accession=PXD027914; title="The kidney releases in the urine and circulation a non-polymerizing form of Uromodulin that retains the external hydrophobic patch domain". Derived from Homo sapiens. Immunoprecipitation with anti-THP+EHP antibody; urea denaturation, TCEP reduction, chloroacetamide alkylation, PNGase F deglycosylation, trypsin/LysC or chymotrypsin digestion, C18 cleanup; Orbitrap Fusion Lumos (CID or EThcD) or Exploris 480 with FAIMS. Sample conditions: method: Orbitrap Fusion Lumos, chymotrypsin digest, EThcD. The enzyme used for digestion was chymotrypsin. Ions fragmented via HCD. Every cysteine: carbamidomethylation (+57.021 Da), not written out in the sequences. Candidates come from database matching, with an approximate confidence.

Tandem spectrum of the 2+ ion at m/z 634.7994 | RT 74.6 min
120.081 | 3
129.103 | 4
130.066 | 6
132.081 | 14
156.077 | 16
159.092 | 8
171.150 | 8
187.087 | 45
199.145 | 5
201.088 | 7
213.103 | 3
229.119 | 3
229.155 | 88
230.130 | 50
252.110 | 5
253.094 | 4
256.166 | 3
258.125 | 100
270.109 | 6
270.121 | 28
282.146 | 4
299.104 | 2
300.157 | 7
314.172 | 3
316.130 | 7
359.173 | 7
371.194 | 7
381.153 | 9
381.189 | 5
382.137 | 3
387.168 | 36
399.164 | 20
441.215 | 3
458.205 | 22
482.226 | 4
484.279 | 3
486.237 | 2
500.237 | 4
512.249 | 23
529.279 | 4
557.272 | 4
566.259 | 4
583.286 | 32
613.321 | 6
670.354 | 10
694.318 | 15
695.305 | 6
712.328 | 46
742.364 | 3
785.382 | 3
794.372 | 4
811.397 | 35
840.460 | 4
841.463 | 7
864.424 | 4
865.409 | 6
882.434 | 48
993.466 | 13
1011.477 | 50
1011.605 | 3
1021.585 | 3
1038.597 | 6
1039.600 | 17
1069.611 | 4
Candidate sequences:
- AWEAVEALENH | 99%
Mods: none; Chemical formula: C56H81N15O19; Monoisotopic mass: 1267.5833 Da; Intensity explained: 70%; Bond coverage: 9 of 10; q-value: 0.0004; Protein match: Mannosyl-oligosaccharide 1,2-alpha-mannosidase IA (MAN1A1, P33908); Position in protein: 568-578; Taxon: Homo sapiens; Measured neutral mass: 1267.584 Da; Termini: one end was not made by the enzyme
Marked peaks:
156.077,y1 +H
270.121,y2 +N
399.164,y3 +E
512.249,y4 +L
583.286,y5 +A
712.328,y6 +E
811.397,y7 +V
882.434,y8 +A
1011.477,y9 +E
258.125,b2 +AW
387.168,b3 +E
458.205,b4 +A
557.272,b5 +V
252.110,y2-H2O
253.094,y2-NH3
381.153,y3-H2O
382.137,y3-NH3
566.259,y5-NH3
694.318,y6-H2O
695.305,y6-NH3
794.372,y7-NH3
864.424,y8-H2O
865.409,y8-NH3
993.466,y9-H2O
230.130,a2
359.173,a3
529.279,a5
201.088,int(EA)
229.119,int(VE)
282.146,int(EAV-H2O)
300.157,int(EAV)
314.172,int(EAL)
316.130,int(WE)
371.194,int(AVEA)
486.237,int(WEAV)
159.092,W immonium